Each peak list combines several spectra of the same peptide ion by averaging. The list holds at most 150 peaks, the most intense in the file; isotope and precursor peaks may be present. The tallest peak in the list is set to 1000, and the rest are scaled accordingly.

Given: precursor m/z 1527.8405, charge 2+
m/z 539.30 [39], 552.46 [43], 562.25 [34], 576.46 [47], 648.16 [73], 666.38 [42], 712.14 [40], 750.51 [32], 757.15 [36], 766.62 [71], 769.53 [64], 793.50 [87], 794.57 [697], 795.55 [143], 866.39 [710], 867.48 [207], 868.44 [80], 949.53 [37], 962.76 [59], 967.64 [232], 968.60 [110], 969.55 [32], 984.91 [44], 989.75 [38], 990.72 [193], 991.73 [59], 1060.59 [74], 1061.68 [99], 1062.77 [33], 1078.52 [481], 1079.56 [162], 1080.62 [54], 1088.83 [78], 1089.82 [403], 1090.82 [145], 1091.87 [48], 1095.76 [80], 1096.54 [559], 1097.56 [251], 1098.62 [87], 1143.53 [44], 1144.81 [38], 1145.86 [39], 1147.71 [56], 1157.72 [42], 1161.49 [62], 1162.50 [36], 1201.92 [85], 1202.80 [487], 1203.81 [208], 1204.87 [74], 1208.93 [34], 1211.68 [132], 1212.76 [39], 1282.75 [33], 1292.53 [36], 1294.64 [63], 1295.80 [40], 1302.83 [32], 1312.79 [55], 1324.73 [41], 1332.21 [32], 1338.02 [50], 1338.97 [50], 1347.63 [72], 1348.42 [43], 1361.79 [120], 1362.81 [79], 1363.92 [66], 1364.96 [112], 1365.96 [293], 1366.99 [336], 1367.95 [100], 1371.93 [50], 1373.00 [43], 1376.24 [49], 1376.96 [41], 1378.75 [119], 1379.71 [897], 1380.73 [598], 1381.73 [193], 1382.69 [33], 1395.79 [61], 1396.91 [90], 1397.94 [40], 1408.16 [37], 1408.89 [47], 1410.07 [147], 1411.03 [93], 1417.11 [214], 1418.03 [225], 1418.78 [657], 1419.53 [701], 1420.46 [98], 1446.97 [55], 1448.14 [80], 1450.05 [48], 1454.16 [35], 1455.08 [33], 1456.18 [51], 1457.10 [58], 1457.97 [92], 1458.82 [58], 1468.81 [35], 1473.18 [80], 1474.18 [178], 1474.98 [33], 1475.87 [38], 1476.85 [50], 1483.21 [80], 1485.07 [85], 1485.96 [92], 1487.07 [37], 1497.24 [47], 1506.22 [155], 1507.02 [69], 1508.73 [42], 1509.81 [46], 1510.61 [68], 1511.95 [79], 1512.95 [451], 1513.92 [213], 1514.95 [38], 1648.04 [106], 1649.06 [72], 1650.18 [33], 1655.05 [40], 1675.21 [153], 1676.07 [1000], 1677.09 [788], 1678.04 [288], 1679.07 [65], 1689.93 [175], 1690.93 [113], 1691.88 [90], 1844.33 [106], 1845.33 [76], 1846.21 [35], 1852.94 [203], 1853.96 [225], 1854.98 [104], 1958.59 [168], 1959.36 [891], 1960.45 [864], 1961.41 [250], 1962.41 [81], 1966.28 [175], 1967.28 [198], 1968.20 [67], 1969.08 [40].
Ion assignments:
| m/z | ion |
|---|---|
| 552.46 | y2 |
| 766.62 | a2 |
| 769.53 | y4 |
| 794.57 | b2 |
| 795.55 | b2 M+1 |
| 866.39 | y5 |
| 867.48 | y5 M+1 |
| 949.53 | y6-H2O |
| 962.76 | a4 |
| 967.64 | y6 |
| 968.60 | y6 M+1 |
| 990.72 | b4 |
| 991.73 | b4 M+1 |
| 1061.68 | a5 |
| 1089.82 | b5 |
| 1090.82 | b5 M+1 |
| 1096.54 | y7 |
| 1097.56 | y7 M+1 |
| 1202.80 | b6 |
| 1203.81 | b6 M+1 |
| 1211.68 | y8 |
| 1212.76 | y8 M+1 |
| 1282.75 | y9 |
| 1361.79 | y10-H2O |
| 1365.96 | b7 |
| 1379.71 | y10 |
| 1380.73 | y10 M+1 |
| 1485.07 | a8 |
| 1512.95 | b8 |
| 1513.92 | b8 M+1 |
| 1676.07 | b9 |
| 1677.09 | b9 M+1 |
| 1689.93 | y12 |
| 1690.93 | y12 M+1 |
| 1852.94 | y13 |
| 1853.96 | y13 M+1 |
| 1959.36 | b12 |
| 1960.45 | b12 M+1 |
Peptide call: (+304.21)-GK(+304.21)PVVLYFYPADETPGC(+57.02)TK(+304.21) (99%)
PTMs: an iTRAQ 8-plex tag on the N-terminus, an iTRAQ 8-plex tag on K2, carbamidomethylation on C17 and an iTRAQ 8-plex tag on K19 | Chemical formula: C120[13C]21H220N31[15N]3O38S | Theoretical neutral mass: 3053.6664 Da | Matched intensity: 54% | Residues whose order the peaks leave open: G1-K2, P3-V4, G16-C17, T18-K19

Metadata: Organism: Arabidopsis thaliana. Frag. method: CID. Expect fragment mass errors of up to 0.5 m/z.